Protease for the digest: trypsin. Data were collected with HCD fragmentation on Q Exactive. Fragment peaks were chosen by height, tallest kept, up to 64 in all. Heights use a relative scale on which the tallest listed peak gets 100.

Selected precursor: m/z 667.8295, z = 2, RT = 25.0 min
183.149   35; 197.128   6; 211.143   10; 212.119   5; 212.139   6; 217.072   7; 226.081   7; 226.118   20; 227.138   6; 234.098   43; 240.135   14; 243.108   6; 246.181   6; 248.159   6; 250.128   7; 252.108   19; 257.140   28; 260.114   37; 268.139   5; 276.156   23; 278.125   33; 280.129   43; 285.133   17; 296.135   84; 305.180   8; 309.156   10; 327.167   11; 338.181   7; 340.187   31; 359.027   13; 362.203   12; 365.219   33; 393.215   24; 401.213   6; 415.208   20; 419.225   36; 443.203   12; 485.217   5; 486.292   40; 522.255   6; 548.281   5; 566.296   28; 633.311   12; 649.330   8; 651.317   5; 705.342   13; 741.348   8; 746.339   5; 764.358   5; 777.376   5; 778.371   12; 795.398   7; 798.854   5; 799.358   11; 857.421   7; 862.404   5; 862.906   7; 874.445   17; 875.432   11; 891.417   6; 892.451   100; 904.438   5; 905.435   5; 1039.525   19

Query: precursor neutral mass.
The neutral mass is 1333.644 Da, from (m/z − 1.00728) × 2.

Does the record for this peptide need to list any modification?
Modifications to report: none.

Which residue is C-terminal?
Residue: lysine (K).

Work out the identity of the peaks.
248.159 [y2 +TK], 305.180 [y3 +G], 362.203 [y4 +G], 419.225 [y5 +G], 566.296 [y6 +F], 795.398 [y8 +QT], 892.451 [y9 +P], 1039.525 [y10 +F], 296.135 [b3 +GTH], 443.203 [b4 +F], 401.213 [y5-18], 548.281 [y6-18], 649.330 [y7-18], 778.371 [y8-17], 874.445 [y9-18], 875.432 [y9-17], 278.125 [b3-18], 268.139 [a3], 415.208 [a4], 309.156 [internal-PQT-18], 327.167 [internal-PQT]

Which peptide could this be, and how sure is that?
GTHFPQTFGGGTK (confident)